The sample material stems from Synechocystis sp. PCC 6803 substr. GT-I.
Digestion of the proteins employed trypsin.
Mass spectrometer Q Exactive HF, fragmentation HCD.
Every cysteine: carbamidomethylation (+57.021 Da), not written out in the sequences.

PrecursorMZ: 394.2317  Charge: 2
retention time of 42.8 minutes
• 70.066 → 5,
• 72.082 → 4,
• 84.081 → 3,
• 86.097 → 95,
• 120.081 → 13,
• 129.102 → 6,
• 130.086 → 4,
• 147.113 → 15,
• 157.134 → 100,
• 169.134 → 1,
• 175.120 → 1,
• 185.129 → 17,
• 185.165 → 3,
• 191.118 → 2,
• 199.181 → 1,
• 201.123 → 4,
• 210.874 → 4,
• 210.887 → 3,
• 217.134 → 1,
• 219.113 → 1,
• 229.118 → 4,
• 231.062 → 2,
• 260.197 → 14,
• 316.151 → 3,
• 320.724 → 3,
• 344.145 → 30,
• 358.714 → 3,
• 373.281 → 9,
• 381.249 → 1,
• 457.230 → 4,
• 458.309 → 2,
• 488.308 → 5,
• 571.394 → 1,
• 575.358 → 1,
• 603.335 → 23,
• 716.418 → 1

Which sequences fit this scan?
1. ALDDLLK (confidence 0.99)

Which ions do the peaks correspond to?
{"84.081": "K-NH3 immonium", "86.097": "L/I immonium", "129.102": "y1-H2O", "130.086": "y1-NH3", "147.113": "y1", "157.134": "a2", "185.129": "b2", "201.123": "int(LD-CO)", "229.118": "int(LD)", "231.062": "int(DD)", "260.197": "y2", "344.145": "int(LDD)", "358.714": "y6++", "373.281": "y3", "457.230": "int(LDDL)", "488.308": "y4", "603.335": "y5", "716.418": "y6"}

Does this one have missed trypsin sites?
No missed sites.

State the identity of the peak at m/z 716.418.
m/z 716.418 = y6; the last 6 residues (LDDLLK), charge 1+.